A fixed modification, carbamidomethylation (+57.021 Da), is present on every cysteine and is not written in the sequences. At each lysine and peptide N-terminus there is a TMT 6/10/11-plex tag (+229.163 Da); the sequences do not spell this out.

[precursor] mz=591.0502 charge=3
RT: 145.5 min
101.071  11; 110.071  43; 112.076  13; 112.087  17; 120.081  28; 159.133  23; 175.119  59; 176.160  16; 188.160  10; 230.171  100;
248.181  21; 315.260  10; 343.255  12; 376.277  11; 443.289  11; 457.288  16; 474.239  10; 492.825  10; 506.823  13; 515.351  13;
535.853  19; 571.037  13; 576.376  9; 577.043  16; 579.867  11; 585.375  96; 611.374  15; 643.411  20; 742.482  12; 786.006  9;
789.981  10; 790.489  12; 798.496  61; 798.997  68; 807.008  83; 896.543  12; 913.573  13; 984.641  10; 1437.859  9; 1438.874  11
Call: IRELTAVVQKR
How sure: 0.90
Modified residues: only the fixed ones
Calculated monoisotopic mass: 1770.1245 Da
Matched intensity: 44%
Organism: Mus musculus
Measured neutral mass: 1770.129 Da
Order taken from the database: R2-A6, V8-K10
Matched peaks: [(230.17, "cleaved tag"), (585.38, "prec-NH3+++"), (175.12, "y1+"), (643.41, "y3-NH3+"), (112.09, "R-NH3 immonium"), (457.29, "b6++"), (611.37, "b3-NH3+"), (515.35, "y2-NH3+"), (506.82, "b7++"), (913.57, "b6+"), (343.26, "b1+"), (742.48, "y4-NH3+"), (896.54, "b6-NH3+"), (101.07, "Q immonium"), (315.26, "a1+")]

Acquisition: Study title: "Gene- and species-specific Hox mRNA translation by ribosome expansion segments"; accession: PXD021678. Derived from Mus musculus. Experimental condition: strain: C3H/10T1/2; material: cell lysate; extract: 4xS1m aptamer RNA pulldown, RNase A eluate. Digestion protease: trypsin. Acquisition details: instrument LTQ Orbitrap Elite, fragmentation HCD.